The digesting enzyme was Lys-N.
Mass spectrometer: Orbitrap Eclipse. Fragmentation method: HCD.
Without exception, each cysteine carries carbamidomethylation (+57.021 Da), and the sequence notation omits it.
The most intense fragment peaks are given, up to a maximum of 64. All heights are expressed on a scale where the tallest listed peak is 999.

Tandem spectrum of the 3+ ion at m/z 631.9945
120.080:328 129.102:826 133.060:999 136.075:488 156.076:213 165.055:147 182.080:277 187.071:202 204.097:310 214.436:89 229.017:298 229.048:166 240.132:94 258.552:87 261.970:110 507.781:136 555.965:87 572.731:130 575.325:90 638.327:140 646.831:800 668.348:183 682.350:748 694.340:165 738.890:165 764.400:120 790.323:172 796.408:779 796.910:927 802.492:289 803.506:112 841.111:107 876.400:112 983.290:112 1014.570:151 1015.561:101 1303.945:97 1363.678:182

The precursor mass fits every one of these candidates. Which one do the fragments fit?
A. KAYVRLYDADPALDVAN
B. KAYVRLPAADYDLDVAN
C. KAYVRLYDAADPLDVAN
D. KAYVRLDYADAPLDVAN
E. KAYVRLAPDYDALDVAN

KAYVRLAPDYDALDVAN, choice E.

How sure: 0.99
Peak labels: y1 = 133.060; imm(Y) = 136.075; y2-NH3 = 187.071; y2 = 204.097; b9 2+ = 507.781; b11-NH3 2+ = 638.327; b11 2+ = 646.831; b12 2+ = 682.350; b13 2+ = 738.890; b14 2+ = 796.408; b14 2+ 13C = 796.910; b7 = 802.492; b9 = 1014.570; b12 = 1363.678